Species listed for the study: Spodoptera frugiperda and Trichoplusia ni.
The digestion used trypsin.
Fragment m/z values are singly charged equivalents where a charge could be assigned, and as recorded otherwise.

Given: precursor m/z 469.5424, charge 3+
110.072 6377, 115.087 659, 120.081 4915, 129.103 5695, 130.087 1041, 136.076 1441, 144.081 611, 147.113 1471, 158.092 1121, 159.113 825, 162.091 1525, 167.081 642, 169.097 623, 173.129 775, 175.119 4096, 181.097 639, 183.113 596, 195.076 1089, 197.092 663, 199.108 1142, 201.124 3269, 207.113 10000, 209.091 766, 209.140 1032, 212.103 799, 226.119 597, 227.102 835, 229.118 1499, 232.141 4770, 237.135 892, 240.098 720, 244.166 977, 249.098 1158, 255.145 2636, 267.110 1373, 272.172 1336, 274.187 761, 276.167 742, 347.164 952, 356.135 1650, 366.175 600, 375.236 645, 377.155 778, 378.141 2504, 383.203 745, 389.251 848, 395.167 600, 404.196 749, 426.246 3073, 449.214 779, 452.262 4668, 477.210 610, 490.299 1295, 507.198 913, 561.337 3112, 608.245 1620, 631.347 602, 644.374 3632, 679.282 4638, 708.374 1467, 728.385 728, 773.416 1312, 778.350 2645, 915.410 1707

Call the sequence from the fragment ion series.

The neutral mass of the precursor (m/z 469.5424, 3+) is 1405.605 Da.

y fragments, read from the C-terminus, starting with one water and one proton (19.018):
y1 175.119: +156.101 = R
y2 232.141: +57.022 = G
y3 347.164: +115.023 = D
y4 507.198: +160.034 = C(+57.02)
y5 608.245: +101.047 = T
y6 679.282: +71.037 = A
y7 778.350: +99.068 = V
y8 915.410: +137.060 = H
Taking the last y ion from MH+ leaves 491.20 = a gap of unknown composition

So far the sequence reads {491.20}HVATC(cam)DGR, with masses in place of the unread parts.

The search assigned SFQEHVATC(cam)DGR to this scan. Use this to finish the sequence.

Gap 491.20 -> SFQE (491.202)
Whole peptide: calculated 1405.604 Da, measured 1405.605.

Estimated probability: 99%
Fragment annotation: 207.113 a2, 110.072 immonium H, 120.081 immonium F, 232.141 y2, 679.282 y6, 175.119 y1, 778.350 y7, 915.410 y8, 608.245 y5, 158.092 y1-17, 347.164 y3, 507.198 y4, 377.155 int QEH-18, 366.175 int EHV, 395.167 int QEH